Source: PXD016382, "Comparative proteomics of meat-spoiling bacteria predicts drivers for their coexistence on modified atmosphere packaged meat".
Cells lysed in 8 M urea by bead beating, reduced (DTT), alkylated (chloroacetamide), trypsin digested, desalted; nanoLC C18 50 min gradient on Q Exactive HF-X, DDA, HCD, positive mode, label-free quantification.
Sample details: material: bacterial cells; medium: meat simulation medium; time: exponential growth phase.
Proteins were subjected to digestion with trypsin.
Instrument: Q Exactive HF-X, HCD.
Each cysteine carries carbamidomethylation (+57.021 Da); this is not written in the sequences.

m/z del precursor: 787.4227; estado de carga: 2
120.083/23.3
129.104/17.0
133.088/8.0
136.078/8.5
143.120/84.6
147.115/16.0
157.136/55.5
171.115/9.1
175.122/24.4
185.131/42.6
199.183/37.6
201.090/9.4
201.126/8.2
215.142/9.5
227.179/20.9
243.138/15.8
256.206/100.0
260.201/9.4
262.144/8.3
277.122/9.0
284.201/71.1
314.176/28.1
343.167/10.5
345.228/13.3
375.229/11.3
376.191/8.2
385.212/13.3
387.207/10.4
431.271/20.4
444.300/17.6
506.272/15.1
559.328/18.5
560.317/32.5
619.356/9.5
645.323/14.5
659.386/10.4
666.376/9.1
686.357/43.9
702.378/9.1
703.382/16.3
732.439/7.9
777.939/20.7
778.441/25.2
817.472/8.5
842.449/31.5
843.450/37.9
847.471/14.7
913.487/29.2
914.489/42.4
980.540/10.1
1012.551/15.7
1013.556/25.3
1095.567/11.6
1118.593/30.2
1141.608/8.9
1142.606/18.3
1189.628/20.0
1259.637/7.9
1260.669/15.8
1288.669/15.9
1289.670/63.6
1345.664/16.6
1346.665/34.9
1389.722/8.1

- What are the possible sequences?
  * AIEAAGDVDILMLDK (99%)

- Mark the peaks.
  m/z 147.115: y1
m/z 262.144: y2
m/z 375.229: y3
m/z 506.272: y4
m/z 619.356: y5
m/z 732.439: y6
m/z 847.471: y7
m/z 1118.593: y10
m/z 1189.628: y11
m/z 1260.669: y12
m/z 1389.722: y13
m/z 185.131: b2
m/z 314.176: b3
m/z 385.212: b4
m/z 129.104: y1-H2O
m/z 686.357: y13-H2O++
m/z 157.136: a2
m/z 343.167: int(AGDV)

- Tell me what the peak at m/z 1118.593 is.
  The peak at m/z 1118.593 belongs to y10, i.e. the last 10 residues (GDVDILMLDK), charge 1+.

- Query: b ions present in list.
  b2, b3 and b4.

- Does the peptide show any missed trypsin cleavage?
  No, none.

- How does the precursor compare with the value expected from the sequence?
  Since the calculated m/z is 787.4107, the error works out to +15.2 ppm.